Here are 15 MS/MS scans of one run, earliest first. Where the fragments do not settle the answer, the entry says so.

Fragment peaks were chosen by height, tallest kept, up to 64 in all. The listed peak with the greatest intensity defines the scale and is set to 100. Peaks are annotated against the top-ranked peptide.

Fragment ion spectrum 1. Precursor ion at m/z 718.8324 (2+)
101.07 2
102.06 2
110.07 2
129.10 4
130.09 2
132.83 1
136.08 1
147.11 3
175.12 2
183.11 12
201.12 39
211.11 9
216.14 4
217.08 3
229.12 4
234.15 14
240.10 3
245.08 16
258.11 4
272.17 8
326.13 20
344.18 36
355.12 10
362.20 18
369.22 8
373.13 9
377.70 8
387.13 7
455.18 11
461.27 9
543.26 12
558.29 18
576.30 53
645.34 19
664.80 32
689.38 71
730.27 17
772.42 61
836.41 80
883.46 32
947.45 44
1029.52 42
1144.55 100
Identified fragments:
147.11  y(1)
234.15  y(2)
362.20  y(3)
461.27  y(4)
576.30  y(5)
689.38  y(6)
836.41  y(7)
229.12  b(2)
129.10  y(1)-H2O
130.09  y(1)-NH3
216.14  y(2)-H2O
558.29  y(5)-H2O
772.42  y(7)-CH4SO
947.45  y(8)-NH3
1029.52  y(9)-CH4SO
1144.55  y(10)-CH4SO
211.11  b(2)-H2O
326.13  b(3)-H2O
730.27  b(6)-H2O
102.06  a(1)
201.12  a(2)
217.08  internal DE-CO
240.10  internal EQ-H2O
245.08  internal DE
258.11  internal EQ
355.12  internal DEQ-H2O
373.13  internal DEQ
101.07  imm(Q)
Proposed peptide: EVDEQM[+15.9949]LS[+27.9949]VQSK
Probability: 0.90
Molecular formula: C58H97N15O25S
Calculated monoisotopic mass: 1435.6501 Da
Bond coverage: 8 of 11
Stretches of unproven order: E1-V2, D3-Q5

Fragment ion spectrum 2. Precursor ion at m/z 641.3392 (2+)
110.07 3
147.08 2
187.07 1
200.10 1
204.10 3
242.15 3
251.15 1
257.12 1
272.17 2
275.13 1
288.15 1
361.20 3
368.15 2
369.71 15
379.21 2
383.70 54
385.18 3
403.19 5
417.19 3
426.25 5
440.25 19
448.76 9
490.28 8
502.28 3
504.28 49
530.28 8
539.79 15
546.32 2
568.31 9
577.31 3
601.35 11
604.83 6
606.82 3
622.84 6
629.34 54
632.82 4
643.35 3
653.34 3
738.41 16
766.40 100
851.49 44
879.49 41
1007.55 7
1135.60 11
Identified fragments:
147.08  y(1)
204.10  y(2)
275.13  y(3)
403.19  y(4)
653.34  y(6)
288.15  b(2)
417.19  b(3)
530.28  b(4)
629.34  b(5)
766.40  b(6)
383.70  b(6)++
879.49  b(7)
440.25  b(7)++
1007.55  b(8)
504.28  b(8)++
539.79  b(9)++
1135.60  b(10)
568.31  b(10)++
187.07  y(2)-NH3
257.12  y(3)-H2O
385.18  y(4)-H2O
502.28  a(4)
601.35  a(5)
738.41  a(6)
851.49  a(7)
632.82  precursor-NH3++
200.10  internal QA
242.15  internal LQ
251.15  internal HL
379.21  internal HLQ
110.07  imm(H)
Proposed peptide: MREIVHLQAGQ
Probability: 0.50
Alternative assignments: MREIVHIQAGQ, 0.50

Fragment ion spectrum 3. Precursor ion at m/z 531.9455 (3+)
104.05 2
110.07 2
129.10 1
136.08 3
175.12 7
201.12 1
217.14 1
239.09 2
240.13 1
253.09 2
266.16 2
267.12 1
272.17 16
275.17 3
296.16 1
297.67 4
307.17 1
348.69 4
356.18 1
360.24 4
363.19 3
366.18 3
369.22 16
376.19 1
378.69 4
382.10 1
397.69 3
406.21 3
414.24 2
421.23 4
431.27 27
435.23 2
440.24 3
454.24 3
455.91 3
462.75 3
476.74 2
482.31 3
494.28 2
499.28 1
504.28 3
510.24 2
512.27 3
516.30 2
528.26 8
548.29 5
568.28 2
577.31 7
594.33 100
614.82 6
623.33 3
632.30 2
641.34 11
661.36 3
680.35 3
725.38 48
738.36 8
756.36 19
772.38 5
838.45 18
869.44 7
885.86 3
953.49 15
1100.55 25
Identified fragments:
175.12  y(1)
360.24  y(2)
431.27  y(3)
594.33  y(4)
297.67  y(4)++
725.38  y(5)
363.19  y(5)++
838.45  y(6)
953.49  y(7)
1100.55  y(8)
614.82  y(9)++
455.91  y(10)+++
366.18  b(3)
494.28  b(4)
641.34  b(5)
756.36  b(6)
378.69  b(6)++
869.44  b(7)
435.23  b(7)++
414.24  y(3)-NH3
577.31  y(4)-NH3
623.33  b(5)-H2O
738.36  b(6)-H2O
201.12  a(2)
253.09  internal DH
266.16  internal HK
376.19  internal FDL
528.26  internal DHKF
104.05  imm(M)
110.07  imm(H)
136.08  imm(Y)
Proposed peptide: LDHKFDLMYAK[+57.0215]R
Probability: 0.90
Molecular formula: C72H112N20O19S
Calculated monoisotopic mass: 1592.8133 Da
Bond coverage: 10 of 11
Stretches of unproven order: L1-D2

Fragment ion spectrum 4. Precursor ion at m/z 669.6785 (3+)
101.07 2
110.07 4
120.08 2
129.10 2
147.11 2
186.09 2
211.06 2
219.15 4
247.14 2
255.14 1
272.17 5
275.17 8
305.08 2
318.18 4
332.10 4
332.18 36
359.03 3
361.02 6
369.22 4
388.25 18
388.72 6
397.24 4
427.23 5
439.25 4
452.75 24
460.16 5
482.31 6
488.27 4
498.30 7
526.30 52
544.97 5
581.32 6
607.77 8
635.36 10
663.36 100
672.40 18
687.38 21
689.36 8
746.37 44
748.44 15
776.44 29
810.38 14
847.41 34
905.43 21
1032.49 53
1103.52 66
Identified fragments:
147.11  y(1)
275.17  y(3)
687.38  y(7)
847.41  y(8)
1032.49  y(10)
1103.52  y(11)
427.23  b(3)
526.30  b(4)
663.36  b(5)
332.18  b(5)++
776.44  b(6)
388.72  b(6)++
452.75  b(7)++
488.27  b(8)++
129.10  y(1)-H2O
498.30  a(4)
635.36  a(5)
748.44  a(6)
186.09  internal GQ
332.10  internal C[+57.0215]GN
460.16  internal QC[+57.0215]GN
101.07  imm(Q)
110.07  imm(H)
Proposed peptide: [+27.9949]-REIVHLQAGQC[+57.0215]GNQIGAK
Probability: 0.40
Alternative assignments: [+27.9949]-REIVHIQAGQC[+57.0215]GNQIGAK, 0.40

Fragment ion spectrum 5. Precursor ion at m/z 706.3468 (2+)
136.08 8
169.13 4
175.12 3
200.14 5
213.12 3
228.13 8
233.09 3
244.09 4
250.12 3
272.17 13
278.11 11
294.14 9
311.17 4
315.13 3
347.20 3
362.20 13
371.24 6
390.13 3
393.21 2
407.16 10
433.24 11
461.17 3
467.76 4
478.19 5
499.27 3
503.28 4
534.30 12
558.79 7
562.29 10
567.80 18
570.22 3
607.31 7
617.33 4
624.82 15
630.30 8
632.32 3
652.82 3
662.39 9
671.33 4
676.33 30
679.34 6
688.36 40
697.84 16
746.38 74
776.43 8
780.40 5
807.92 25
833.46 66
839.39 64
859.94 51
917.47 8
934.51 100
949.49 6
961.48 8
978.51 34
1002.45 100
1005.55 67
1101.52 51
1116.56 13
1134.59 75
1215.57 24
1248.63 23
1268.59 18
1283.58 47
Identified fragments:
175.12  y(1)
272.17  y(2)
371.24  y(3)
534.30  y(4)
662.39  y(5)
776.43  y(6)
833.46  y(7)
934.51  y(8)
467.76  y(8)++
1005.55  y(9)
503.28  y(9)++
1134.59  y(10)
567.80  y(10)++
1248.63  y(11)
624.82  y(11)++
278.11  b(2)
407.16  b(3)
478.19  b(4)
390.13  b(3)-NH3
461.17  b(4)-NH3
250.12  a(2)
697.84  precursor-NH3++
244.09  internal NE
315.13  internal NEA
136.08  imm(Y)
Proposed peptide: YNEATGNKYVPR
Probability: 0.90
Molecular formula: C62H94N18O20
Calculated monoisotopic mass: 1410.6892 Da
Bond coverage: 11 of 11
Stretches of unproven order: none

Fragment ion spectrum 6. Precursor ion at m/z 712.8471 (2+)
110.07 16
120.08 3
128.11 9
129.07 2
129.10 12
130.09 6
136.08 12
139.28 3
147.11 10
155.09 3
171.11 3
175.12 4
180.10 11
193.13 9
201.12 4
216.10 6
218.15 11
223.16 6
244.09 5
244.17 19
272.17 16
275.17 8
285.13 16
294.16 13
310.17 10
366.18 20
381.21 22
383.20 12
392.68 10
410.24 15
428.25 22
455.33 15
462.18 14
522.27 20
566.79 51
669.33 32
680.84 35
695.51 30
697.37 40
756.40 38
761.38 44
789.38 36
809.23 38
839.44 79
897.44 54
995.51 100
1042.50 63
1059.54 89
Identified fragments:
147.11  y(1)
218.15  y(2)
381.21  y(3)
366.18  b(3)
522.27  b(4)
669.33  b(5)
392.68  b(6)++
897.44  b(7)
129.10  y(1)-H2O
130.09  y(1)-NH3
995.51  y(8)-CH4SO
1042.50  y(8)-NH3
201.12  a(2)
110.07  imm(H)
120.08  imm(F)
136.08  imm(Y)
Proposed peptide: LDHK[+27.9949]FDLM[+15.9949]YAK
Probability: 0.85
Molecular formula: C65H97N15O19S
Calculated monoisotopic mass: 1423.6806 Da
Bond coverage: 8 of 10
Stretches of unproven order: L1-H3

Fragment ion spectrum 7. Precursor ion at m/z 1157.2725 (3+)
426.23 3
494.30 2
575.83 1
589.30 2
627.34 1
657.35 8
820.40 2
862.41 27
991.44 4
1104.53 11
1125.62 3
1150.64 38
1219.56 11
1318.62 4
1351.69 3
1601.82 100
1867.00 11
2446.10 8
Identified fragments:
862.41  y(8)
991.44  y(9)
1104.53  y(10)
1219.56  y(11)
1318.62  y(12)
Proposed peptide: INVYYNEAAGNKYVPRAILVDLEPGTMDSVR via the M+2 peak
Probability: 0.35
Alternative assignments: INVYYNEAAGN[+0.9840]KYVPRAILVDLEPGTMDSVR via the M+1 peak, 0.20

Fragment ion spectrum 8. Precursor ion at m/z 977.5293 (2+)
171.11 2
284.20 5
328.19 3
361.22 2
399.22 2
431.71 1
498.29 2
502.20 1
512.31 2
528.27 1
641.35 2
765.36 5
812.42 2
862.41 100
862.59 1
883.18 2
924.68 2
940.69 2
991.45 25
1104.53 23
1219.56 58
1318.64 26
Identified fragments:
361.22  y(3)
765.36  y(7)
862.41  y(8)
991.45  y(9)
1104.53  y(10)
1219.56  y(11)
1318.64  y(12)
171.11  internal AV
284.20  internal AVL
328.19  internal LVD
502.20  internal PGTMD
Proposed peptide: VPRAVLVDLEPGTMDSVR
Probability: 0.90
Molecular formula: C84H144N24O27S
Calculated monoisotopic mass: 1953.0353 Da
Bond coverage: 7 of 17
Stretches of unproven order: V1-L6, G12-D15, S16-R18

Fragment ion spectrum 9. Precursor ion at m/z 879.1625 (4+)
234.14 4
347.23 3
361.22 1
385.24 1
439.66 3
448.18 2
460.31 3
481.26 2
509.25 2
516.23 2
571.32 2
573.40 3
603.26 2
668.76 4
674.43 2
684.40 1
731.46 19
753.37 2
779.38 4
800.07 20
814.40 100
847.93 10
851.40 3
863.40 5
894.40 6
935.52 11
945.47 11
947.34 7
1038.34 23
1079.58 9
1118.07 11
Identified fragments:
234.14  y(2)
347.23  y(3)
460.31  y(4)
573.40  y(5)
731.46  y(7)
935.52  y(9)
1079.58  y(11)
1118.07  y(23)++
516.23  b(4)
603.26  b(5)
439.66  b(7)++
1038.34  b(8)
668.76  b(11)++
385.24  internal GTLL
Proposed peptide: [+42.0106]-KESESC[+57.0215]DC[+57.0215]LQGFQLTHSLGGGTGSGM[+15.9949]GTLLISK
Probability: 0.40

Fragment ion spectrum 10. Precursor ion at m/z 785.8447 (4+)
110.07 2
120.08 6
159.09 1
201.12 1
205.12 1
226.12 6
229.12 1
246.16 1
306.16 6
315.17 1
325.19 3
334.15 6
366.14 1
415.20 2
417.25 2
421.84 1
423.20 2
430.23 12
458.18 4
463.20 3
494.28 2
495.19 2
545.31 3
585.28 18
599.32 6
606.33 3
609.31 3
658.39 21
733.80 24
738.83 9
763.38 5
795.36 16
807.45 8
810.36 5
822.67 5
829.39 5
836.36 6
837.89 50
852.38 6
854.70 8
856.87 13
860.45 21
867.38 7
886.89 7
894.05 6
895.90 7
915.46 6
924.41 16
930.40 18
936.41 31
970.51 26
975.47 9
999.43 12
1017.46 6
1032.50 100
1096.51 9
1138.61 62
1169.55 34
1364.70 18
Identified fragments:
417.25  y(3)
545.31  y(4)
658.39  y(5)
860.45  y(7)
975.47  y(8)
1032.50  y(9)
1169.55  y(10)
585.28  y(10)++
738.83  y(13)++
837.89  y(15)++
999.43  y(18)++
822.67  y(22)+++
936.41  y(25)+++
334.15  b(2)
463.20  b(3)
733.80  b(12)++
829.39  y(15)-NH3++
306.16  a(2)
201.12  internal IS
229.12  internal EV
415.20  internal WEV
110.07  imm(H)
120.08  imm(F)
159.09  imm(W)
Proposed peptide: FWEVISDEHGIDPTGSYHGDSDLQLER, carrying a calcium ion in place of two protons (+37.947 Da) at an undetermined site
Probability: 0.90

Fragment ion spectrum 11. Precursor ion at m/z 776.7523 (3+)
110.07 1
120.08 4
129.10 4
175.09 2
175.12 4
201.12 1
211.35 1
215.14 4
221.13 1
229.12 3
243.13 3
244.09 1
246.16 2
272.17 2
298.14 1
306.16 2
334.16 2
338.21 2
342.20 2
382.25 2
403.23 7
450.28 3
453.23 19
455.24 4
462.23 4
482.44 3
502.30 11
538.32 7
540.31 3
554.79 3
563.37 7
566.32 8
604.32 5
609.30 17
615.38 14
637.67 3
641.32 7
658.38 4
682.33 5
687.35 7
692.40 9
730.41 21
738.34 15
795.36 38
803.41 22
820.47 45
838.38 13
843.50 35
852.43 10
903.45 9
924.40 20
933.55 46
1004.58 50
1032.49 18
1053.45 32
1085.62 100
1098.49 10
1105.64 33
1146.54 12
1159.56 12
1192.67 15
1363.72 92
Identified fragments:
175.12  y(1)
450.28  y(3)
563.37  y(4)
692.40  y(5)
820.47  y(6)
933.55  y(7)
1004.58  y(8)
1105.64  y(9)
1192.67  y(10)
1363.72  y(12)
604.32  b(6)
852.43  b(8)
730.41  y(13)-NH3++
382.25  b(4)-CH4SO
687.35  b(7)-H2O
215.14  internal EL-CO
243.13  internal EL
120.08  imm(F)
Proposed peptide: GLKM[+15.9949]SATFIGNSTAIQELFKR
Probability: 0.45
Alternative assignments: GLKMSSTFIGNSTAIQELFKR, 0.30; GLKM[+31.9898]AATFIGNSTAIQELFKR, 0.15

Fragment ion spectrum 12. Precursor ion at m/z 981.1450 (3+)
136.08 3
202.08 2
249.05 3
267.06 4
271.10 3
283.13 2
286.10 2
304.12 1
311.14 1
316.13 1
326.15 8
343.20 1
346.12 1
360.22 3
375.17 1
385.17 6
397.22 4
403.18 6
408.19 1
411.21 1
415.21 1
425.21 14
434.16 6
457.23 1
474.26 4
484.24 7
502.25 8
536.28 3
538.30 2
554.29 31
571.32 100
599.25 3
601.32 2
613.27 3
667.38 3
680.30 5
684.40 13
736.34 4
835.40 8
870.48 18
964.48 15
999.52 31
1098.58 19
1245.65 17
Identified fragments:
360.22  y(3)
474.26  y(4)
571.32  y(5)
684.40  y(6)
870.48  y(7)
999.52  y(8)
1098.58  y(9)
1245.65  y(10)
343.20  y(3)-NH3
457.23  y(4)-NH3
554.29  y(5)-NH3
667.38  y(6)-NH3
202.08  internal NS
311.14  internal YF
316.13  internal EW
326.15  internal PNN
397.22  internal WIP
425.21  internal PNNV
136.08  imm(Y)
Proposed peptide: VDEQMLSVQSKNSSYFVEWIPNNVK
Probability: 0.90
Molecular formula: C131H201N33O42S
Calculated monoisotopic mass: 2940.4328 Da
Bond coverage: 8 of 24
Stretches of unproven order: V1-Y15, N23-K25

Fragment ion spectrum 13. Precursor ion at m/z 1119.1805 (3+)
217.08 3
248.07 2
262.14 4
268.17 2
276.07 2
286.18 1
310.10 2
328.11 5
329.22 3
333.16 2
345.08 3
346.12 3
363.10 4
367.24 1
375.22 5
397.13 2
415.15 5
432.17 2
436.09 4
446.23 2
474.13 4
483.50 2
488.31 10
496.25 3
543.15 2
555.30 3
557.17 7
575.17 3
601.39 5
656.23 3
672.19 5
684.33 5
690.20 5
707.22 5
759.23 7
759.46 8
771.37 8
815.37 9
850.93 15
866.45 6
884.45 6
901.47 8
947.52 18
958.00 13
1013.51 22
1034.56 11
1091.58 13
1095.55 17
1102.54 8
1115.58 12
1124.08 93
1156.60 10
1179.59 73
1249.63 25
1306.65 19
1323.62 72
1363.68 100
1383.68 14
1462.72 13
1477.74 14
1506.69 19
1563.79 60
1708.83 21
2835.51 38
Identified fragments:
262.14  y(2)
375.22  y(3)
488.31  y(4)
601.39  y(5)
759.46  y(7)
947.52  y(9)
1034.56  y(10)
1091.58  y(11)
1249.63  y(13)
1306.65  y(14)
1363.68  y(15)
1563.79  y(17)
850.93  y(18)++
901.47  y(19)++
958.00  y(20)++
1095.55  y(22)++
1124.08  y(23)++
217.08  b(2)
346.12  b(3)
1013.51  y(21)-NH3++
1115.58  y(23)-NH3++
1179.59  y(24)-NH3++
328.11  b(3)-H2O
415.15  b(4)-H2O
575.17  b(5)-H2O
690.20  b(6)-H2O
248.07  internal SC[+57.0215]
276.07  internal C[+57.0215]D
333.16  internal QGF
345.08  internal SC[+57.0215]D-H2O
363.10  internal SC[+57.0215]D
436.09  internal C[+57.0215]DC[+57.0215]
Proposed peptide: ESESC[+57.0215]DC[+57.0215]LQGFQLTHSLGGGTGSGMGTLLIS[+27.9949]K
Probability: 0.90
Molecular formula: C138H223N39O52S3
Calculated monoisotopic mass: 3354.5166 Da
Bond coverage: 19 of 31
Stretches of unproven order: E1-S2, S4-Q9, F11-Q12, S16-L17, G20-T21, G24-M25, G26-T27, S31-K32

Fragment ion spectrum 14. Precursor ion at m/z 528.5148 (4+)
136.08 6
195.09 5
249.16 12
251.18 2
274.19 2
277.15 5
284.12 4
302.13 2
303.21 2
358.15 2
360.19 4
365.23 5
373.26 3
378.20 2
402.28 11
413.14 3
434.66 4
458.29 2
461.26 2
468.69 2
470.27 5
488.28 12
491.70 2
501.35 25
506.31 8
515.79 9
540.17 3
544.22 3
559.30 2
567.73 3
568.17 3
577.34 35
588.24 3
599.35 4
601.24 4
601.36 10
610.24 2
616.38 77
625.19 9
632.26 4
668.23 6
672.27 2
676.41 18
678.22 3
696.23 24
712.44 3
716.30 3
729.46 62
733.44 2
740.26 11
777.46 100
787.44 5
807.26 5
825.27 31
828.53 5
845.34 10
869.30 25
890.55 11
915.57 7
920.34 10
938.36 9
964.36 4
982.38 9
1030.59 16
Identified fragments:
303.21  y(2)
402.28  y(3)
501.35  y(4)
251.18  y(4)++
616.38  y(5)
729.46  y(6)
365.23  y(6)++
828.53  y(7)
458.29  y(8)++
1030.59  y(9)
515.79  y(9)++
195.09  b(2)
358.15  b(3)
740.26  b(7)
869.30  b(8)
982.38  b(9)
491.70  b(9)++
599.35  y(5)-NH3
712.44  y(6)-NH3
284.12  internal VDS-H2O
302.13  internal VDS
136.08  imm(Y)
Proposed peptide: GHYTEGAELVDSVLDVVRK and an aluminium ion in place of three protons (+23.958 Da), position not fixed by the fragments
Probability: 0.90

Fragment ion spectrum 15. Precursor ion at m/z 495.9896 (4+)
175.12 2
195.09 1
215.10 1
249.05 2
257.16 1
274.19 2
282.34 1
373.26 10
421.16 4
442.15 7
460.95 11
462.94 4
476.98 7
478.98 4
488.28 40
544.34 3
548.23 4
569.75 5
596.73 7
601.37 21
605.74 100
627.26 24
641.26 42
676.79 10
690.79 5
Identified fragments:
175.12  y(1)
274.19  y(2)
373.26  y(3)
488.28  y(4)
601.37  y(5)
195.09  b(2)
442.15  b(8)++
548.23  b(10)++
605.74  b(11)++
641.26  b(12)++
690.79  b(13)++
257.16  y(2)-NH3
596.73  b(11)-H2O++
215.10  internal VD
Proposed peptide: GHYTEGAELVDAVLDVVR + a calcium ion in place of two protons (+37.947 Da) (site open)
Probability: 0.90

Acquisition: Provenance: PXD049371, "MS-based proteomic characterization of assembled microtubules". Material from Bos taurus was analysed. Microtubules pelleted, depolymerized, seeds removed; supernatant or tubulin stacked in NuPAGE gel, in-gel trypsin digestion; nanoLC C18 60 min gradient, Q Exactive HF MS/MS. Sample details: material: purified brain tubulin; treatment: none (purified tubulin). The protein sample was treated with trypsin for digestion. Data acquired on Q Exactive HF.